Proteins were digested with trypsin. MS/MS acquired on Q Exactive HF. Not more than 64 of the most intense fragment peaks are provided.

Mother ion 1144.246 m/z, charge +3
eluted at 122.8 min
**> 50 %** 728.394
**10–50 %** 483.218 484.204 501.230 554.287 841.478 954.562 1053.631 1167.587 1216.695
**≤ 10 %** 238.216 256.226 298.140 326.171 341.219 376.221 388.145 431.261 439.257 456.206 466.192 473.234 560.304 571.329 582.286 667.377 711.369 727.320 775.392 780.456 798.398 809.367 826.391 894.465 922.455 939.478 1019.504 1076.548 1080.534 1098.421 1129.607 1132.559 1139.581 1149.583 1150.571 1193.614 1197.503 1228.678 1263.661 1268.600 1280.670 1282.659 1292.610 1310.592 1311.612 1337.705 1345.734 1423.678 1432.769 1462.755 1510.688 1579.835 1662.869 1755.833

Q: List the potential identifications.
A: SADNLPEVLDILGGPSDGTFSEYVIIPAENAVK, 0.99

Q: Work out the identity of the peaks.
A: [(298.140, "internal PAE"), (326.171, "internal PEV"), (341.219, "internal ILGG"), (376.221, "internal YVI"), (388.145, "b4+"), (431.261, "y4+"), (439.257, "internal LPEV"), (473.234, "a5+"), (483.218, "b5-H2O+"), (484.204, "b5-NH3+"), (501.230, "b5+"), (560.304, "y5+"), (582.286, "internal PAENAV"), (711.369, "y7-NH3+"), (727.320, "b7+"), (728.394, "y7+"), (798.398, "a8+"), (809.367, "b8-NH3+"), (826.391, "b8+"), (841.478, "y8+"), (922.455, "b9-NH3+"), (939.478, "b9+"), (954.562, "y9+"), (1053.631, "y10+"), (1149.583, "b11-H2O+"), (1150.571, "b11-NH3+"), (1167.587, "b11+"), (1216.695, "y11+"), (1280.670, "b12+"), (1337.705, "b13+"), (1345.734, "y12+"), (1432.769, "y13+"), (1579.835, "y14+"), (1662.869, "y15-H2O+")]

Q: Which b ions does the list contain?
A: b4, b5, b7, b8, b9, b11, b12 and b13.

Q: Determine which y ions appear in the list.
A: y4, y5, y7, y8, y9, y10, y11, y12, y13 and y14.